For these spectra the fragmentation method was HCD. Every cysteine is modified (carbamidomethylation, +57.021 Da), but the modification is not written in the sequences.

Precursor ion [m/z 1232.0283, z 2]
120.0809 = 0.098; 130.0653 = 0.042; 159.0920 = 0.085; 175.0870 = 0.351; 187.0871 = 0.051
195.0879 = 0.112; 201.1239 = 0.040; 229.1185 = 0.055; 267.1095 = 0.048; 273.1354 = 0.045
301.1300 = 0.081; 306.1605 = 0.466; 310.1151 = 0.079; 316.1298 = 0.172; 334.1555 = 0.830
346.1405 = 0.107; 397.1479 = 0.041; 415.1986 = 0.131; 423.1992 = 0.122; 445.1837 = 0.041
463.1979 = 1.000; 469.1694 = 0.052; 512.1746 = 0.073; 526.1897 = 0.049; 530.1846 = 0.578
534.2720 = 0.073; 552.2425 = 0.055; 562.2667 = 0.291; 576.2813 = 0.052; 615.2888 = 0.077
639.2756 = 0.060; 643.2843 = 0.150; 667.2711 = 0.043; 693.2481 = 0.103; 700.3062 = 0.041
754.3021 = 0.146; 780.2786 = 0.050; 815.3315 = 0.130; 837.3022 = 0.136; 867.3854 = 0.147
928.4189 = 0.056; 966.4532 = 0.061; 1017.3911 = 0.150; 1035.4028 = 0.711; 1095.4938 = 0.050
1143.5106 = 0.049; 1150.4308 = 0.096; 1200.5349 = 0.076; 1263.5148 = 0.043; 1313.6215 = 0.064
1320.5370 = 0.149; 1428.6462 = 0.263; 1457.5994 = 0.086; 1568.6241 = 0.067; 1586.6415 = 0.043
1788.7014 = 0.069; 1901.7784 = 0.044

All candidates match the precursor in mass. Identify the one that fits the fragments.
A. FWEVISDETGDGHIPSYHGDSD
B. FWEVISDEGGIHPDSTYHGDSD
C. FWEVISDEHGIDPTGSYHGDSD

Option C.

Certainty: high
Assignments: 120.0809 imm(F); 159.0920 imm(W); 195.0879 internal HG; 201.1239 internal IS; 229.1185 internal EV; 267.1095 internal EH; 273.1354 internal YH-CO; 301.1300 internal YH; 306.1605 a2; 310.1151 internal HGD; 316.1298 internal WE; 334.1555 b2; 397.1479 internal HGDS; 415.1986 internal WEV; 423.1992 internal HGID; 445.1837 b3-H2O; 463.1979 b3; 469.1694 internal SDEH; 512.1746 y5-H2O; 530.1846 y5; 534.2720 a4; 562.2667 b4; 643.2843 internal PTGSYH; 693.2481 y6; 780.2786 y7; 837.3022 y8; 1017.3911 y10-H2O; 1035.4028 y10; 1143.5106 b9; 1150.4308 y11; 1200.5349 b10; 1263.5148 y12; 1313.6215 b11; 1320.5370 y13; 1428.6462 b12; 1457.5994 y14; 1568.6241 y15-H2O; 1586.6415 y15; 1788.7014 y17; 1901.7784 y18